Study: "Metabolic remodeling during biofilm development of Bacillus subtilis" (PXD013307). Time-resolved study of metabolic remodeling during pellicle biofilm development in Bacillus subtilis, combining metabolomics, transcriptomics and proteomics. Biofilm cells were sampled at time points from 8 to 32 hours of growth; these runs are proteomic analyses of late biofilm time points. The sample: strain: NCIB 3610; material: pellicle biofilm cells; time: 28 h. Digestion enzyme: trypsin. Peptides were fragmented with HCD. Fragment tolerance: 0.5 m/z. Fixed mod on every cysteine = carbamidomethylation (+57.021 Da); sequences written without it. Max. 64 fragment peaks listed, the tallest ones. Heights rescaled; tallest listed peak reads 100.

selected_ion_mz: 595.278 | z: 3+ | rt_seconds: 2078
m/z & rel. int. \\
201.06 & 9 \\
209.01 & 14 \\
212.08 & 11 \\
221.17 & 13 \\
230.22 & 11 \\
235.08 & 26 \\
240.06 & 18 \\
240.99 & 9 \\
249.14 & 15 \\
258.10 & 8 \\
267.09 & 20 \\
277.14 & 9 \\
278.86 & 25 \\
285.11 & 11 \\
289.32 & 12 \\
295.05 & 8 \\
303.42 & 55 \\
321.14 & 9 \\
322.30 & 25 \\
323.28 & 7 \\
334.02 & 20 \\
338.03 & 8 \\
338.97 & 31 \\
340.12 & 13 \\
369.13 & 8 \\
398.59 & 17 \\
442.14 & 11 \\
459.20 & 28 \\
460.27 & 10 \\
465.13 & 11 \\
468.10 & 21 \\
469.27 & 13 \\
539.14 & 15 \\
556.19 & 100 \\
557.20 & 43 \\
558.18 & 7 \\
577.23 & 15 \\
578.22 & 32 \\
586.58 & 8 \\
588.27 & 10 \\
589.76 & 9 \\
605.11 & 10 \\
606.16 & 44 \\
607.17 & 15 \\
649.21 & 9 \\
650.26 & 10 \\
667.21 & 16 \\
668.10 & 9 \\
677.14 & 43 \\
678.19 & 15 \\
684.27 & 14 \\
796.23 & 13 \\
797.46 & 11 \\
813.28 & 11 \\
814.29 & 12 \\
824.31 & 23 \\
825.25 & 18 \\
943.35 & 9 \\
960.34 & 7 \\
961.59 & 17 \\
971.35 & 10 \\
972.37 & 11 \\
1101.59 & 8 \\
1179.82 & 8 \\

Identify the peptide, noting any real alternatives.
[Gln->pyro-Glu]-QEVEHAFFEQPHFR - almost certain, 99%

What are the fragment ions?
m/z 459.20: y3
m/z 230.22: y3^2
m/z 556.19: y4
m/z 684.27: y5
m/z 813.28: y6
m/z 960.34: y7
m/z 589.76: y9^2
m/z 606.16: b5
m/z 303.42: b5^2
m/z 677.14: b6
m/z 338.97: b6^2
m/z 824.31: b7
m/z 971.35: b8
m/z 442.14: y3-NH3
m/z 588.27: b5-H2O
m/z 578.22: a5
m/z 649.21: a6 or y10-H2O^2
m/z 943.35: y7-NH3 or a8
m/z 460.27: y3 13C
m/z 557.20: y4 13C
m/z 607.17: b5 13C
m/z 678.19: b6 13C

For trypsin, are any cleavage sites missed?
There are none.